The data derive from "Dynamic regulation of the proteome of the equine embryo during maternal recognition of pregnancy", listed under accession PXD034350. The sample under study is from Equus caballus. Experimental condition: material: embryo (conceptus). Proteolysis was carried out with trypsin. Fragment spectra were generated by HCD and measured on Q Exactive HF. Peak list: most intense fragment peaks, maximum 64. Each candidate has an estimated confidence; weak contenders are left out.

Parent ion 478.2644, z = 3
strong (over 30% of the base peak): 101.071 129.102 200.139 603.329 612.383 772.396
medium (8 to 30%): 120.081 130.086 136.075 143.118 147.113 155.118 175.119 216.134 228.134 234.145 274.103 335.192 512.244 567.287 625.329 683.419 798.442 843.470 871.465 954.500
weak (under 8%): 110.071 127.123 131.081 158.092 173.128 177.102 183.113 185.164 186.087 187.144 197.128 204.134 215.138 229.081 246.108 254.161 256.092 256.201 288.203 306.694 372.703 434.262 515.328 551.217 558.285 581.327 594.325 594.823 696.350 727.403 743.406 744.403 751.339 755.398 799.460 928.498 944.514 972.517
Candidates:
1. [+57.0215]-AVPREELFVTSK: 0.70
2. other: 0.30
Peak annotations: 147.113: y1, 234.145: y2, 335.192: y3, 434.262: y4, 581.327: y5, 603.329: y10^2, 228.134: b2, 129.102: y1-18, 130.086: y1-17, 216.134: y2-18, 594.325: y10-18^2, 101.071: a1, 200.139: a2, 197.128: int. VP, 254.161: int. PR, 512.244: int. PREE, 625.329: int. PREEL, 772.396: int. PREELF, 120.081: imm. F, 594.823: y10-18^2 M+1